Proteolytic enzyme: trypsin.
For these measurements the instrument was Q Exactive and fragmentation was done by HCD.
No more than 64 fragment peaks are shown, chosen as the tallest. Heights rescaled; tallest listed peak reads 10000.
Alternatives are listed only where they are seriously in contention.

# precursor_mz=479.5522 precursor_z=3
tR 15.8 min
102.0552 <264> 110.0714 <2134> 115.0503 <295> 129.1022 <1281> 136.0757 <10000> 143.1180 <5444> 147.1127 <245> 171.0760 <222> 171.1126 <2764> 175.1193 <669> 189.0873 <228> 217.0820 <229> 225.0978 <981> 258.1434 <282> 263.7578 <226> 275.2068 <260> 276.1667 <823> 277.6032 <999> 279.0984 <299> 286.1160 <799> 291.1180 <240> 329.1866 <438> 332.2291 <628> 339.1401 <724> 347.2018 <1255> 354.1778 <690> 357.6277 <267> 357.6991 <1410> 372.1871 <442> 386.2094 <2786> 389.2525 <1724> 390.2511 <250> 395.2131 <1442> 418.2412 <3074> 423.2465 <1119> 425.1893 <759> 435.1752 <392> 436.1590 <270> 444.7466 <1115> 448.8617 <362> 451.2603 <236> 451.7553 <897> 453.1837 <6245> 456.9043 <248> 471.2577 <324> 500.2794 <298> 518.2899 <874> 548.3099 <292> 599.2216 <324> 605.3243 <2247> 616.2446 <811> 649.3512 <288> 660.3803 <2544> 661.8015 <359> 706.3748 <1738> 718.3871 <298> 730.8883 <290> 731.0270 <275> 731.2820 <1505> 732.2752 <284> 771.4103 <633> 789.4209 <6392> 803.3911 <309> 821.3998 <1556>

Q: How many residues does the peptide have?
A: Residues: 11.

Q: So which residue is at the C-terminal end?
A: That is lysine (K).

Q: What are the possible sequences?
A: HSNNYDTSEK[GG]K
Estimated probability: 0.99
Close rivals: none

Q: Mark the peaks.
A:
102.0552	Imm-E
110.0714	Imm-H
129.1022	y1-H2O
136.0757	Imm-Y
147.1127	y1
171.0760	internal TS-H2O
189.0873	internal TS
217.0820	internal DT
225.0978	b2
279.0984	internal YD
339.1401	b3
354.1778	internal EK[GG]-H2O
357.6277	b6-NH3(2+)
372.1871	internal EK[GG]
389.2525	y2
425.1893	a4
435.1752	b4-H2O
436.1590	b4-NH3
453.1837	b4
500.2794	y3-H2O
518.2899	y3
599.2216	b5-NH3
605.3243	y4
616.2446	b5
706.3748	y5
731.2820	b6
803.3911	y6-H2O
821.3998	y6

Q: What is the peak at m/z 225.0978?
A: mz=225.0978; ion=b2; description=the first 2 residues (HS), charge 1+

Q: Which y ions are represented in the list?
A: y1, y2, y3, y4, y5 and y6.

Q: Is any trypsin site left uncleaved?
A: Zero missed sites.